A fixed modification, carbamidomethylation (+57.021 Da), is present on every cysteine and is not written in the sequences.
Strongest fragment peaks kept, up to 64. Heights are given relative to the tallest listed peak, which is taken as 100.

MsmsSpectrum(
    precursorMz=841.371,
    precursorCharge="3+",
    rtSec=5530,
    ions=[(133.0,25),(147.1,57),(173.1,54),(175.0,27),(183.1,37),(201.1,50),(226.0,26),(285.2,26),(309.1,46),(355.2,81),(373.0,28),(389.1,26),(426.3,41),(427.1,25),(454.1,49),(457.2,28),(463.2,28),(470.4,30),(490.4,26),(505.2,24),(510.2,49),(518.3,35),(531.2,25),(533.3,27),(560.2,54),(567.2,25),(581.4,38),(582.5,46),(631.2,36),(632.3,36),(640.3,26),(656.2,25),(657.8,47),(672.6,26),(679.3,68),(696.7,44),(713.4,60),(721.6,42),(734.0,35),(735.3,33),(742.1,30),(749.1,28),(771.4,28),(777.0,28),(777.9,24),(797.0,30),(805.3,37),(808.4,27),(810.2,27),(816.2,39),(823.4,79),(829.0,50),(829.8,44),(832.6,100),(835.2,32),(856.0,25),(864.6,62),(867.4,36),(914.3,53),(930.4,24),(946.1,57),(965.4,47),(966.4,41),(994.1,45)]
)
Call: EAGDVCYADVQKDGM(+15.99)GMVEYLR (prob. 98%)
Mods: oxidation on M15; Theoretical neutral mass: 2521.0923 Da; Backbone bonds with an ion: 11 of 21; From protein: Serine/arginine-rich splicing factor 9 (Srsf9, Q9D0B0); Organism: Mus musculus; Precursor neutral mass: 2521.091 Da; Residues the ladder does not order: E1-A2, G3-D4, V5-C6, V10-Q11, K12-M15, V18-L21
Assignments:
- a2, 173.1
- y1, 175.0
- b2, 201.1
- b4, 373.0
- y16+++, 631.2
- b6, 632.3
- y11++, 657.8
- y5, 679.3
- y13++, 771.4
- y6, 810.2
- y14++, 829.0
- y15++, 864.6
- y7, 867.4
- y16++, 946.1

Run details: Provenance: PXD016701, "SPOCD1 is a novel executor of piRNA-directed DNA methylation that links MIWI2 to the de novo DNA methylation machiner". The sample is from Mus musculus. Sample details: material: foetal testis; time: embryonic day 16.5; genotype: wild type; treatment: benzonase; extract: anti-HA immunoprecipitation. Protease used: trypsin. Fragmentation was carried out by HCD, with Orbitrap Fusion Lumos as the instrument. Fragments were measured at unit resolution, so match them within 0.5 m/z.